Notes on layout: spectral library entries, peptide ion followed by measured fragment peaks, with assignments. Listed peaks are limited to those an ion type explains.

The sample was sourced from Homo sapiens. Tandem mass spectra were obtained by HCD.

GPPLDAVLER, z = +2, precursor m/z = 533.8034
127.087:53.03 a2
155.082:33.40 b2
175.120:8.61 y1
183.150:5.72 internal PL-CO
211.145:1.33 internal PL
234.125:3.75 b3-H2O
252.135:9.83 b3
304.162:3.80 y2
337.225:6.55 a4
365.220:5.20 b4
417.248:7.20 y3
423.228:1.02 internal PPLD
456.763:1.13 y8^2
480.247:1.34 b5
505.285:1.50 y9^2
516.313:6.57 y4
587.355:20.35 y5
702.380:25.93 y6
815.469:15.22 y7
912.519:100.00 y8
P(correct): 90%

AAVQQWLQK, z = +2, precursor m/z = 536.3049
115.088:39.84 a2
129.103:30.37 y1-H2O
130.087:18.15 y1-NH3
143.082:51.61 b2
143.118:13.62 internal AV-CO
147.114:30.81 y1
159.092:10.30 immonium W
171.113:8.92 internal AV
228.135:36.38 internal VQ
242.151:36.08 b3
257.126:18.14 internal QQ
257.162:20.10 y2-H2O
258.146:32.84 y2-NH3
275.173:34.77 y2
300.169:6.26 internal WL
356.195:12.42 internal VQQ
388.258:32.54 y3
415.731:8.89 y6^2
428.232:15.67 internal QWL
443.205:10.78 internal QQW
465.266:10.03 y7^2
556.290:12.34 internal QQWL
574.338:52.49 y4
666.340:3.74 b6-H2O
685.372:42.26 y5-NH3
702.397:75.00 y5
813.432:83.35 y6-NH3
830.456:100.00 y6
929.527:49.27 y7
1000.568:4.55 y8
P(correct): 99%